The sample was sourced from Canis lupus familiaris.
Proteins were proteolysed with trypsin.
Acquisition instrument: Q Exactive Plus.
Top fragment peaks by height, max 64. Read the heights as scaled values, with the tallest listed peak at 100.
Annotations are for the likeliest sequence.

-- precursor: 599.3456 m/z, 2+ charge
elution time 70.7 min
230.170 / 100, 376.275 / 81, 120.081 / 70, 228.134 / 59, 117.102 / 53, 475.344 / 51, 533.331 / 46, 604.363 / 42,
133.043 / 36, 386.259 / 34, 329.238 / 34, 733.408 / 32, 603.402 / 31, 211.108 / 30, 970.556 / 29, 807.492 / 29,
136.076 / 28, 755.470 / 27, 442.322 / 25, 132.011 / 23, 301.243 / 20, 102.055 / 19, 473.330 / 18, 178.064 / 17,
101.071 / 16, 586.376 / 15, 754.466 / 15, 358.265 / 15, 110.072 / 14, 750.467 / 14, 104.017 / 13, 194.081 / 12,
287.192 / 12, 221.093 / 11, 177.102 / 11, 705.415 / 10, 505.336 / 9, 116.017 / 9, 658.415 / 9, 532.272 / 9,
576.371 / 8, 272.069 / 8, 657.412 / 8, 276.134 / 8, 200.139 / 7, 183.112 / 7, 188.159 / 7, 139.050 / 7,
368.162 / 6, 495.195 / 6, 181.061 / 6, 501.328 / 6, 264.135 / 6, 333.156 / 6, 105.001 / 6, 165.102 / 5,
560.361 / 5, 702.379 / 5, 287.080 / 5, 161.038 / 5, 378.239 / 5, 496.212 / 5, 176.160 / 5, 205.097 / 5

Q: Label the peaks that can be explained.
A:
101.071  imm(Q)
120.081  imm(F)
136.076  imm(Y)
200.139  a2
211.108  b2-NH3
228.134  b2
230.170  cleaved tag
333.156  internal GFQ
358.265  y1-H2O
368.162  internal YGF
376.275  y1
475.344  y2
586.376  y3-NH3
603.402  y3
750.467  y4
807.492  y5
970.556  y6

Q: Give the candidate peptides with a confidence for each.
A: VQYGFQVK[TMT6plex] - secure

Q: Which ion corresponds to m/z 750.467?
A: Peak at m/z 750.467, assigned y4: the last 4 residues (FQVK), charge 1+.